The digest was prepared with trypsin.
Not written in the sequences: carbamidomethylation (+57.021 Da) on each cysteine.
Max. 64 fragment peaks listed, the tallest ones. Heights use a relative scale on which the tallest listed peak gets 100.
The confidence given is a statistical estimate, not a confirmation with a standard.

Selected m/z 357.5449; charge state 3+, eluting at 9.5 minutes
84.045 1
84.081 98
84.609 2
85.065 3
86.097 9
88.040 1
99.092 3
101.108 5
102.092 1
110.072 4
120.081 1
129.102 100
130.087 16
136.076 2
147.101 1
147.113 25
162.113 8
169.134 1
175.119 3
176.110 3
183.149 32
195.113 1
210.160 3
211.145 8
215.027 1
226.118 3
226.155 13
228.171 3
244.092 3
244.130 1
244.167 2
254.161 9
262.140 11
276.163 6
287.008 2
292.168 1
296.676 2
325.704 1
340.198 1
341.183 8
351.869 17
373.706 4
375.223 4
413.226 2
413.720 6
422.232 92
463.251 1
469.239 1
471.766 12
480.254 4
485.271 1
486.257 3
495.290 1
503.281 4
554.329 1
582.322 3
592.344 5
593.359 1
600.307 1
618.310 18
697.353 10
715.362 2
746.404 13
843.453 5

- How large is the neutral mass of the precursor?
  1069.613 Da, where the mass equals 3 times (m/z − 1.00728).

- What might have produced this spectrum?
  KVPKDQIDK (0.99)

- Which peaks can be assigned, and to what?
  y1 147.113
y2 262.140
y3 375.223
y4 503.281
y5 618.310
y6 746.404
y6(2+) 373.706
y7 843.453
y7(2+) 422.232
y8(2+) 471.766
b2 228.171
y1-18 129.102
y1-17 130.087
y2-18 244.130
y4-18 485.271
y4-17 486.257
y7-18(2+) 413.226
y7-17(2+) 413.720
y8-17(2+) 463.251
b2-18 210.160
b2-17 211.145
b5-17(2+) 276.163
a1 101.108
precursor-17(3+) 351.869
PK internal 226.155
DQ internal 244.092
PKD internal 341.183
PKDQ internal 469.239
PKDQI internal 582.322
PKDQID internal 697.353
Imm-Q-17 84.045
Imm-K-17 84.081
Imm-L/I 86.097
Imm-D 88.040